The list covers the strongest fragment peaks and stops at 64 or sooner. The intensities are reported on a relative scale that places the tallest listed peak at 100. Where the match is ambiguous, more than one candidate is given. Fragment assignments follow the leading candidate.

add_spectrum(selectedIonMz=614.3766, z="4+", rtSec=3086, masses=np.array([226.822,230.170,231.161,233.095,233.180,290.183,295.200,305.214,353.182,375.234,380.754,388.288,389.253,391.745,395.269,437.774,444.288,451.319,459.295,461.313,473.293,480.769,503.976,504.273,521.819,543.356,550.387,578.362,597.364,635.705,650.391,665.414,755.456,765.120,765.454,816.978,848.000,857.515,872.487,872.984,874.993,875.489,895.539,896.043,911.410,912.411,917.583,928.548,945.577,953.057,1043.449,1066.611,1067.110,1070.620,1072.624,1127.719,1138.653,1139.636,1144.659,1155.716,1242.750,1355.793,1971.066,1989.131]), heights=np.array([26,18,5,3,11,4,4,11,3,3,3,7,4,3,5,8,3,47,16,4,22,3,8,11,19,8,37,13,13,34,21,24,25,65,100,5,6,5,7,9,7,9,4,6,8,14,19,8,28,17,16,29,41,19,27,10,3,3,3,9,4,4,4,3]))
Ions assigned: 231.161 -> b1^2+, 305.214 -> whole tag, 380.754 -> b4^2+, 437.774 -> b6^2+, 451.319 -> y1, 461.313 -> b1, 473.293 -> b7^2+, 503.976 -> y8^3+, 521.819 -> b8^2+, 543.356 -> b2-NH3, 550.387 -> y2, 578.362 -> b9^2+, 597.364 -> b12^3+, 635.705 -> b13^3+, 650.391 -> y6^2+, 665.414 -> y3, 755.456 -> y8^2+, 848.000 -> y11^2+, 857.515 -> b6-NH3, 895.539 -> b12^2+, 896.043 -> b12^2+ M+1, 917.583 -> a7, 928.548 -> b7-NH3, 945.577 -> b7, 953.057 -> b13^2+, 1127.719 -> a9, 1155.716 -> b9, 1242.750 -> b10
Top hit: (+304.21)-RVVTGGAPISK(+304.21)DDVK(+304.21) (prob. 99%)
PTMs: a TMTpro tag on the N-terminus, a TMTpro tag on K11 and a TMTpro tag on K15
Formula: C90[13C]21H191N23[15N]6O31
Monoisotopic mass: 2453.4787 Da
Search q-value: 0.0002
Source protein: AMP-ligase (Bd3151, Q6MIK4)
Protein positions: 537-551
Taxon: Bdellovibrio bacteriovorus
Observed mass: 2453.477 Da
Order not fixed by the main ion series: V2-T4, K11-D12

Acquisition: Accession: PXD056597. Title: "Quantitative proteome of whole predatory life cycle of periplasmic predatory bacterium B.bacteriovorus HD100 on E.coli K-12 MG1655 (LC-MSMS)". The sample was prepared from Bdellovibrio bacteriovorus HD100. Sample details: strain: HD100 and K-12 MG1655; material: cell pellet; genotype: wild type; medium: Ca/HEPES buffer. Protein cleavage by trypsin. Data acquired on Orbitrap Fusion Lumos.